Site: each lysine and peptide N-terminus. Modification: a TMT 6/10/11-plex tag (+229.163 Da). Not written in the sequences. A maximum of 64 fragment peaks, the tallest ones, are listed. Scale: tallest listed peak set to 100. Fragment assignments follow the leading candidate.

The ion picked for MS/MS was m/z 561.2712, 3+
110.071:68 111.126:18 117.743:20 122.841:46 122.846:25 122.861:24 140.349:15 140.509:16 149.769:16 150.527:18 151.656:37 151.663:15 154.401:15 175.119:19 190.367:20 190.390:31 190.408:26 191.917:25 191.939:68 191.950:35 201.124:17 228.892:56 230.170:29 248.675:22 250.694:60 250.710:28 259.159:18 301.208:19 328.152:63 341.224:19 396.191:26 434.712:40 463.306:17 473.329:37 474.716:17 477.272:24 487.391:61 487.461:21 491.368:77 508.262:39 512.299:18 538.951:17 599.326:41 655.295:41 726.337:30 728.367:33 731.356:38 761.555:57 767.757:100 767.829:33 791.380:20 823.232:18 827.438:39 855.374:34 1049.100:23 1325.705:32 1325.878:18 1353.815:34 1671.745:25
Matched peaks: 110.07 imm H | 175.12 y1 | 230.17 whole tag | 508.26 b2 | 512.30 y4 | 599.33 y5 | 655.30 b3 | 726.34 b4 | 728.37 y6 | 791.38 b5-CH4SO | 827.44 y7 | 855.37 b5
Candidate sequences:
* DYM[Oxidation]AEVESISHR	confident, 99%
Modified residues: oxidation on M3; Explained intensity: 22%; Stretches of unproven order: D1-Y2, I9-H11

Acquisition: Sample source (organism): Lacticaseibacillus rhamnosus. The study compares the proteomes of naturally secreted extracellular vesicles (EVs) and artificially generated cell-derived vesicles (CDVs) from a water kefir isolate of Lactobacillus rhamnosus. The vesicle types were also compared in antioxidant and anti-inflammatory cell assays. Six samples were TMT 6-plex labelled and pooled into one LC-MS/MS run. Sample conditions: strain: BS-Pro-8 (KCTC 15876BP); material: bacterial vesicles (extracellular vesicles and cell-derived vesicles, pooled); method: TMT 6-plex, nano-LC C18, Orbitrap Exploris 480; tmt channels: extracellular vesicles and cell-derived vesicles. Digestion enzyme: trypsin. Fragmented using HCD.